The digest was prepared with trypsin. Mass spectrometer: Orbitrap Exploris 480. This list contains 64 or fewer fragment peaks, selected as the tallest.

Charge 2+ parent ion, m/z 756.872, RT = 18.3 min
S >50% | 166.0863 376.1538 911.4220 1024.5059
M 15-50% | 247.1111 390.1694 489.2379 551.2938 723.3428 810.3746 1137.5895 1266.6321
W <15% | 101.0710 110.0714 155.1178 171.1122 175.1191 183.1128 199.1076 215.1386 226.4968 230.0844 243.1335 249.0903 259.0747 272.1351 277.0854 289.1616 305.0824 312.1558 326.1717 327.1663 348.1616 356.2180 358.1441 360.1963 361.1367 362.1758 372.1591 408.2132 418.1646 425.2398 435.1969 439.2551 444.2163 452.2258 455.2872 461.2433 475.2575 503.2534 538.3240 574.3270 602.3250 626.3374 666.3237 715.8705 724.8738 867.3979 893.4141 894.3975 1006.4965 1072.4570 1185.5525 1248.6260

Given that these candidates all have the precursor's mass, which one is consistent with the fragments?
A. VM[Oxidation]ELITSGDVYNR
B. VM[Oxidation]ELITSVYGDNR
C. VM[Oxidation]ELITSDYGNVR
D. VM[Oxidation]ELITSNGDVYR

A; VM[Oxidation]ELITSGDVYNR. For the b and y ions, the match counts are 16 for A, 13 for B, 12 for C and 12 for D.

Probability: 99%
Explained peaks: y8 911.4220 | y9 1024.5059 | b3 376.1538 | y11 1266.6321 | b2 247.1111 | y7 810.3746 | b4 489.2379 | y4 551.2938 | y10 1137.5895 | internal M[Oxidation]EL 390.1694 | y6 723.3428 | internal M[Oxidation]E 277.0854 | a4 461.2433 | b2-CH4SO 183.1128 | y1 175.1191 | b4-CH4SO 425.2398 | b3-CH4SO 312.1558 | y3 452.2258 | precursor-CH4SO^2 724.8738 | internal M[Oxidation]ELI 503.2534 | y11-H2O 1248.6260 | y8-H2O 893.4141 | y8-NH3 894.3975 | y5 666.3237 | internal EL 243.1335 | internal M[Oxidation]EL-H2O 372.1591 | y2 289.1616 | b5-CH4SO 538.3240 | internal M[Oxidation]E-H2O 259.0747 | b5 602.3250 | y9-H2O 1006.4965 | y3-NH3 435.1969 | internal IT 215.1386 | y2-NH3 272.1351 | a5 574.3270 | a3 348.1616 | b3-H2O 358.1441 | internal M[Oxidation]E-CO 249.0903 | internal ELI 356.2180 | y6^2 362.1758 | internal TSGD 361.1367